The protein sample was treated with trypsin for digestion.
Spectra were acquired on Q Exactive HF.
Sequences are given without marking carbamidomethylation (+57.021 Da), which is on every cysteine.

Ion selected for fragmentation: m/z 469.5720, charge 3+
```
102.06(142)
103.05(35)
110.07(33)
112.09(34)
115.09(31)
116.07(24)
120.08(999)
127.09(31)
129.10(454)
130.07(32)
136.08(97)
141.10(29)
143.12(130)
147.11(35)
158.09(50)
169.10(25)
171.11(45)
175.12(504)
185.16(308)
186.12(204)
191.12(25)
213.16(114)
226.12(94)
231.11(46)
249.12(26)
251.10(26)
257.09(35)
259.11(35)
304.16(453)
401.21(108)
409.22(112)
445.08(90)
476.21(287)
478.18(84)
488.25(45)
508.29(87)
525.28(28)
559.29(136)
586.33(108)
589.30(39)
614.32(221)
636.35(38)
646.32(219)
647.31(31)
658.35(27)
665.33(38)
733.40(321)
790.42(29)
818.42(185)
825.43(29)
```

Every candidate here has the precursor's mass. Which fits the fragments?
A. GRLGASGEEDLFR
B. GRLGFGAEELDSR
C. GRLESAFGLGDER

Candidate C: GRLESAFGLGDER.

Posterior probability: 0.99
What each peak is:
102.06  imm E
112.09  imm R-NH3
120.08  imm F
143.12  int(GL-CO)
158.09  y1-NH3
171.11  int(GL)
175.12  y1
304.16  y2
476.21  y4
525.28  b5-H2O
586.33  a6
589.30  y5
614.32  b6
646.32  y6
790.42  a8
818.42  b8